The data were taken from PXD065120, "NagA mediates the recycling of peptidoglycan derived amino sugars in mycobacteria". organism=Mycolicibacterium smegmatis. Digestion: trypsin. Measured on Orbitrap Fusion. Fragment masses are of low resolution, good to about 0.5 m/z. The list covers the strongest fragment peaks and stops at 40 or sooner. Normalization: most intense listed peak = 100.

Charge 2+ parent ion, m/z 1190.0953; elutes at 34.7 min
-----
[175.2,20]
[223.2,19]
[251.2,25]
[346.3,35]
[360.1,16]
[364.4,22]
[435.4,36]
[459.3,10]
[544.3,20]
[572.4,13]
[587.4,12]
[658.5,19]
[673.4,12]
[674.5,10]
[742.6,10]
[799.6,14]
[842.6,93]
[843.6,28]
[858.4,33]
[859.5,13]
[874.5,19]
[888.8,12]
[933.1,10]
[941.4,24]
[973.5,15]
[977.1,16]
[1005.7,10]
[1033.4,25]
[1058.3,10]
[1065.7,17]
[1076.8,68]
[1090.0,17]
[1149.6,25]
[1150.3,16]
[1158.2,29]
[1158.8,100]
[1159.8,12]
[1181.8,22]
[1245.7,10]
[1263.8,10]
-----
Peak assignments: 435.4 is b4; 346.3 is b3-H2O; 858.4 is y8; 251.2 is b2; 364.4 is b3; 175.2 is y1; 544.3 is a5; 658.5 is y6; 223.2 is a2; 360.1 is y3; 973.5 is y9; 799.6 is b8-H2O; 572.4 is b5; 859.5 is y8+i; 587.4 is y5; 673.4 is b6; 459.3 is y4; 742.6 is b7-H2O; 1245.7 is y12
Sequence: HLLAHTSGVAM[+15.9949]NSADTVAQVGQR (prob. 99%)
PTMs: oxidation on M11
Calculated monoisotopic mass: 2378.1761 Da
Bonds covered: 13 of 22
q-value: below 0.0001
Observed mass: 2378.176 Da